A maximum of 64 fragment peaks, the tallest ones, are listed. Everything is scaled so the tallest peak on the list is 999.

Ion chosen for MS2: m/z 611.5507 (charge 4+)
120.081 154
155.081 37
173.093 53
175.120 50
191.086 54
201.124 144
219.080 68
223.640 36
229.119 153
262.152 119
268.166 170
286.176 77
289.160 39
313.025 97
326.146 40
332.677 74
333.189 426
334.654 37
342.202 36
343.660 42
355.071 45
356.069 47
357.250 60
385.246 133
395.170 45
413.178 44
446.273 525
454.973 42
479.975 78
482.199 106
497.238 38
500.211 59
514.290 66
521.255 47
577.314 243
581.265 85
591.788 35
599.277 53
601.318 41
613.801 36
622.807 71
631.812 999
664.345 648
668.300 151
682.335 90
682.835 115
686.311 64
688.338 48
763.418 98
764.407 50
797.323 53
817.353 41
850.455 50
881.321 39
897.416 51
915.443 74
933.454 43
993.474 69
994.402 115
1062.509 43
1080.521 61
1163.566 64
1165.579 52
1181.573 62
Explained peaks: [(120.081, "Imm-F"), (155.081, "b2-H2O"), (173.093, "b2"), (175.120, "y1"), (191.086, "internal SM-CO"), (201.124, "internal VE-CO"), (219.080, "internal SM"), (223.640, "y4++"), (229.119, "internal VE"), (262.152, "y2"), (268.166, "b3-H2O"), (286.176, "b3"), (289.160, "y5++"), (326.146, "internal PGGGG"), (332.677, "y6++"), (333.189, "y3"), (342.202, "internal LVE"), (357.250, "a4"), (385.246, "b4"), (413.178, "internal PGGGGS"), (446.273, "y4"), (514.290, "b5"), (577.314, "y5"), (601.318, "b6"), (622.807, "y14-H2O++"), (631.812, "y14++"), (664.345, "y6"), (682.335, "y15++"), (682.835, "y15++ iso1"), (763.418, "y7"), (850.455, "y8"), (915.443, "b10-H2O"), (933.454, "b10"), (1062.509, "b11-H2O"), (1080.521, "b11"), (1163.566, "b12-H2O"), (1181.573, "b12")]
Match: ATLVESSTSGFTPGGGGSSVSMIASR (0.99)
Molecular formula: C101H167N29O39S
Precursor mass error: +1.6 ppm
Share of listed intensity explained: 76%
Cleavages seen: 16 of 25
Protein: Nuclear autoantigenic sperm protein (NASP, P49321)
Measured neutral mass: 2442.174 Da

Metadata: The sample comes from Homo sapiens. Peptides were produced with trypsin as the protease. Fragmentation technique: HCD.